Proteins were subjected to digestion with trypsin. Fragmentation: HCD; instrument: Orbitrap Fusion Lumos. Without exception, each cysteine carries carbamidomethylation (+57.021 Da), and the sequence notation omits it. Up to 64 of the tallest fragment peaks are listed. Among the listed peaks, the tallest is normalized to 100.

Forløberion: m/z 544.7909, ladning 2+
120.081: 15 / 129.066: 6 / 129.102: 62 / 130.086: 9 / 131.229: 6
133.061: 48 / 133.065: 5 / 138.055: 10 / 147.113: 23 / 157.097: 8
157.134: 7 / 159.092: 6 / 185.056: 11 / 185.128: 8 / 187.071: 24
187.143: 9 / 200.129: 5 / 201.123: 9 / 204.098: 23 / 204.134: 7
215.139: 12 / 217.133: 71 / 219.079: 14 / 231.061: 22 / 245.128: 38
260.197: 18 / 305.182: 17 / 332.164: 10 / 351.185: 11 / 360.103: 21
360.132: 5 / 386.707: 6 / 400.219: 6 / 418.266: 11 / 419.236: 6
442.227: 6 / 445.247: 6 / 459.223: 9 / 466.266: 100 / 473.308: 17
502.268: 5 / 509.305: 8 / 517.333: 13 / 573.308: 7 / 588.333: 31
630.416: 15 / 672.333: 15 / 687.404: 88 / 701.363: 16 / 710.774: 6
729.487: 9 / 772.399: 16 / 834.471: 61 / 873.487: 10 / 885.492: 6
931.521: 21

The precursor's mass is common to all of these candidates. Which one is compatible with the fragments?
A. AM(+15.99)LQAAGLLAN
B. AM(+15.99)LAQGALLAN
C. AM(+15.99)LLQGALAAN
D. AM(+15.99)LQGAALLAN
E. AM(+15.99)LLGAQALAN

(E)

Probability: 99%
Identified fragments: 133.06 (y1), 204.10 (y2), 219.08 (b2), 332.16 (b3), 445.25 (b4), 502.27 (b5), 573.31 (b6), 701.36 (b7), 772.40 (b8), 885.49 (b9), 187.07 (y2-NH3), 509.31 (b6-CH4SO)